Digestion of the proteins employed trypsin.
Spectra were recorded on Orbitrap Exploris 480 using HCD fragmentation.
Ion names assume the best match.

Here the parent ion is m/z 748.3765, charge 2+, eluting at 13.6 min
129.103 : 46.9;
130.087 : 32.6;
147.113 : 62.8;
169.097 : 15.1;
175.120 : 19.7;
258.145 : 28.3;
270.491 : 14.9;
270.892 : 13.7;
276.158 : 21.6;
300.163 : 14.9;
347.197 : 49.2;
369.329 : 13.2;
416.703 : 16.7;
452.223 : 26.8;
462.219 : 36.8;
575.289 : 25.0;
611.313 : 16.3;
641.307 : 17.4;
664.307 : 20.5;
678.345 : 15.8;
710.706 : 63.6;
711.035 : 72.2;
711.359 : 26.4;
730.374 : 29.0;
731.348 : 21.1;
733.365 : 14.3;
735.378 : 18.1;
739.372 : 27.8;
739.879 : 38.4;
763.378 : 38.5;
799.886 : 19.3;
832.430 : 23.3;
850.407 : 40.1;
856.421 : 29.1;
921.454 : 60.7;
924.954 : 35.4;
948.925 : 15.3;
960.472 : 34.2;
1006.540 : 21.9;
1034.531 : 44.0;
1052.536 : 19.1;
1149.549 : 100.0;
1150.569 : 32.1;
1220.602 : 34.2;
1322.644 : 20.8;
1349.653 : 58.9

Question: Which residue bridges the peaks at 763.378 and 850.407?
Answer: Subtraction gives 87.029, which matches the residue mass of serine (S) (87.032).

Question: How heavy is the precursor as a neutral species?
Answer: First m/z − 1.00728, then × 2: 1494.738 Da.

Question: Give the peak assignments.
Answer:
mz,ion
1149.549,b11
147.113,y1
921.454,b9
1349.653,b13
347.197,y3
129.103,y1-H2O
1034.531,b10
850.407,b8
763.378,b7
739.879,precursor-H2O++ isotope
462.219,y4
1220.602,b12
130.087,y1-NH3
258.145,y2-H2O
739.372,precursor-H2O++
452.223,b9-H2O++
575.289,b11++
832.430,y8
1006.540,a10
276.158,y2
664.307,b6
1052.536,y10
735.378,a7
416.703,b8-H2O++
733.365,y7

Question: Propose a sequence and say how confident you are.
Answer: {"ARESGYVSAIDAEK": "99%"}

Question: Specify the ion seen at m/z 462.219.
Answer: The peak at m/z 462.219 is y4: the last 4 residues (DAEK), charge 1+.

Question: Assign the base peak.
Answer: The annotation at m/z 1149.549 is b11, which stands for the first 11 residues (ARESGYVSAID), charge 1+.

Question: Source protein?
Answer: Pyrimidine-nucleoside phosphorylase (DEACI_1291, A0A8S0W2D9), residues 340 to 353.